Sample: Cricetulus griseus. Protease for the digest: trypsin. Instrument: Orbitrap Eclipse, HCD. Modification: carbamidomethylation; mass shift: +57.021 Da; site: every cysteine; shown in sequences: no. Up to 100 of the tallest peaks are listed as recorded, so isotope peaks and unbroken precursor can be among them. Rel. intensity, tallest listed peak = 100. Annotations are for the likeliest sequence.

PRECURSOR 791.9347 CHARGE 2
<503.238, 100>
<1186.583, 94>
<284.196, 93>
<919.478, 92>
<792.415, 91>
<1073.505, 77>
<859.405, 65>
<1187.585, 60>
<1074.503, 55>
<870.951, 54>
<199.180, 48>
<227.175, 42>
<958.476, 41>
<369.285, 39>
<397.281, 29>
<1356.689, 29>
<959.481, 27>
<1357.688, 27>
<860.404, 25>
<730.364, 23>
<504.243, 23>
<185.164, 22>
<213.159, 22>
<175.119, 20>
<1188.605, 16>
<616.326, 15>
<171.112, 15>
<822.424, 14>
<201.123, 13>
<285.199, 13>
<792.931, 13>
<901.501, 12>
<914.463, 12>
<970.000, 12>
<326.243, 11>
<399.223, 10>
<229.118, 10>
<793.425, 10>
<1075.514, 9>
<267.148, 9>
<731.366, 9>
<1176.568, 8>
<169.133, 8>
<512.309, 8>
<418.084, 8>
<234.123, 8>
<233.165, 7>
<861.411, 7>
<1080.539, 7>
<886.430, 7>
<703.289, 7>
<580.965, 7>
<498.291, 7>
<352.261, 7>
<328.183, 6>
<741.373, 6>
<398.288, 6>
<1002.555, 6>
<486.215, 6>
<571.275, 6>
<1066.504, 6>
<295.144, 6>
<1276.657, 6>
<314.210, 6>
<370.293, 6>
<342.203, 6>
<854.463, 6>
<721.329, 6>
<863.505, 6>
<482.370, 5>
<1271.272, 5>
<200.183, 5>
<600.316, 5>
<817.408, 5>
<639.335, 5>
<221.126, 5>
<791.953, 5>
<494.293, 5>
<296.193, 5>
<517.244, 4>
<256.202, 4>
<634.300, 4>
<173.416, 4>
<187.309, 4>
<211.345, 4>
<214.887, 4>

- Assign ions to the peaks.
  internal LG at 171.112; y1 at 175.119; a2 at 199.180; a2 iso1 at 200.183; internal LD-CO at 201.123; b2 at 227.175; internal LD at 229.118; a3 at 256.202; b3 at 284.196; b3 iso1 at 285.199; internal LDV at 328.183; internal ILD at 342.203; a4 at 369.285; b4 at 397.281; b4 iso1 at 398.288; internal GILD at 399.223; y4-NH3 at 486.215; y4 at 503.238; y4 iso1 at 504.243; y5 at 616.326; y6 at 730.364; y6 iso1 at 731.366; y7 at 859.405; y7 iso1 at 860.404; y7 iso2 at 861.411; y8 at 958.476; y8 iso1 at 959.481; y9 at 1073.505; y9 iso1 at 1074.503; y9 iso2 at 1075.514; y10 at 1186.583; y10 iso1 at 1187.585; y12 at 1356.689; y12 iso1 at 1357.688

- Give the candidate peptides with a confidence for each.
  LLGILDVENIPCAR (very high)

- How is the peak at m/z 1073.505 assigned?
  The signal at m/z 1073.505 corresponds to y9, namely the last 9 residues (DVENIPCAR), charge 1+.

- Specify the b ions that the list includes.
  b2, b3 and b4.

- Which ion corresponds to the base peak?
  The peak at m/z 503.238 is assigned to y4, which represents the last 4 residues (PCAR), charge 1+.

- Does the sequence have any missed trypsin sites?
  No site was missed.